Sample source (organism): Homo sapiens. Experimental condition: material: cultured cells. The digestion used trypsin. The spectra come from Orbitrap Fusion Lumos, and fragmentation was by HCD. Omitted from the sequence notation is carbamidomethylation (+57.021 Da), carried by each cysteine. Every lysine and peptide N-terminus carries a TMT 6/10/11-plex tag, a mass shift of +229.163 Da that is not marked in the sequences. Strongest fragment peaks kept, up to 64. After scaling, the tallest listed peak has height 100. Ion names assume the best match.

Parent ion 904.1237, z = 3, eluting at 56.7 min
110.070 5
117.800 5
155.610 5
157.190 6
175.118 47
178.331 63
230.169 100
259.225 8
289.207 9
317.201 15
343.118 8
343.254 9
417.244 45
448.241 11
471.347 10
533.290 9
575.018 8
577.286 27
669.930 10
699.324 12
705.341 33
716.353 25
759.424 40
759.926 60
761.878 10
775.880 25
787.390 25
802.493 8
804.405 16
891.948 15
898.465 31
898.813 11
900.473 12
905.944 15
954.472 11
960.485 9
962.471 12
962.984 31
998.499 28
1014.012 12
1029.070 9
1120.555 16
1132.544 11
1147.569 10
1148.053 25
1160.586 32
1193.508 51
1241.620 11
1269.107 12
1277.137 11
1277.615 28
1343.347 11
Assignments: y1 +R (175.118); y3 +LE (417.244); y6 +PSD (716.353); y7 +A (787.390); y8 +I (900.473); y10 +PY (1160.586); y11^2 +K (759.424); b1 +S (317.201); b2 +M (448.241); b3 +E (577.286); b4 +Q (705.341); b5 +V (804.405); b9 (1193.508); b10^2 +K (775.880); b12^2 +PY (905.944); b13^2 +I (962.471); b17^2 (1147.569); y6-17 (699.324); a1 (289.207); cleaved tag (230.169); y11^2 isotope (759.926)
Leading candidate: SMEQVCGGDKPYIAPSDLER
Chance of being right: 99%
Lower-ranked matches: none close
Mods: only the fixed ones
Calculated monoisotopic mass: 2709.3508 Da
Matched intensity: 58%
Bond coverage: 12 of 19
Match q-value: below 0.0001
Protein: Atlastin-2 (ATL2, Q8NHH9)
Protein's organism: Homo sapiens